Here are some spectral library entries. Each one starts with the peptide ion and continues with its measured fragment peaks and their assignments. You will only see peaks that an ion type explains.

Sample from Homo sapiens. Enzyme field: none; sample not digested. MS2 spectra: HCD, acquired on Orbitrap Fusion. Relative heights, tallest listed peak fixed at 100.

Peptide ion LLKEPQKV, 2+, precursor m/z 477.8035
84.044:7 E-H2O immonium|84.080:56 K-NH3 immonium|86.096:100 L/I immonium|118.086:10 y1|199.180:33 a2|246.181:16 y2|
354.214:9 int PQK|421.261:7 y7++|471.293:23 y4|484.313:9 b4|600.335:8 y5|728.430:25 y6
Probability: 99%